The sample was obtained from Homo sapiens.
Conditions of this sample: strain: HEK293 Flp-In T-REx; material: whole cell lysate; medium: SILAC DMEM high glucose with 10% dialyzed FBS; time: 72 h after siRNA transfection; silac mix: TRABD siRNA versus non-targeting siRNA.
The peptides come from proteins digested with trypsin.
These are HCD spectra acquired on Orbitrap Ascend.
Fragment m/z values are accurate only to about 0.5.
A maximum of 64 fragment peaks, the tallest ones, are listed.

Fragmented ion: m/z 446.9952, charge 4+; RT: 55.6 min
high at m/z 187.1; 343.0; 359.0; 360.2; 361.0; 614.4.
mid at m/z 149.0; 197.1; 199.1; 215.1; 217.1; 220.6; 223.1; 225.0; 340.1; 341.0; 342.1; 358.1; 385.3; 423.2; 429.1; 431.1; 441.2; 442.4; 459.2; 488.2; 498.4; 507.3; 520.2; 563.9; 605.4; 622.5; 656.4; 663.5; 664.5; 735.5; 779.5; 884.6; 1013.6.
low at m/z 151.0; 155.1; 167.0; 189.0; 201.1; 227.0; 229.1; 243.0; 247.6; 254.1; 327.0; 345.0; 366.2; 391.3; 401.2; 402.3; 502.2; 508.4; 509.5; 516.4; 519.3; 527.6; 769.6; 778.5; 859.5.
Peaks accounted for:
155.1: y1 +K[Label:13C(6)15N(2)]
254.1: y2 +V
391.3: y3 +H
520.2: y4 +E
656.4: y5 +K[Label:13C(6)15N(2)]
769.6: y6 +I
385.3: y6^2+
884.6: y7 +D
1013.6: y8 +E
507.3: y8^2+
563.9: y9^2+ +L
614.4: y10^2+ +T
243.0: b2 +EL
358.1: b3 +D
459.2: b4 +T
502.2: y4-H2O
340.1: b3-H2O
441.2: b4-H2O
215.1: a2
Possible identities: {"ELDTVTLEDIK[Label:13C(6)15N(2)]EHVK[Label:13C(6)15N(2)]": "very high"}
Calculated monoisotopic mass: 1783.9538 Da | Error: -1.2 ppm | Matched intensity: 28% | Bond coverage: 13 of 14 | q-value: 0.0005 | Protein match: 26S proteasome non-ATPase regulatory subunit 3 (PSMD3, O43242) | Position in protein: 66-80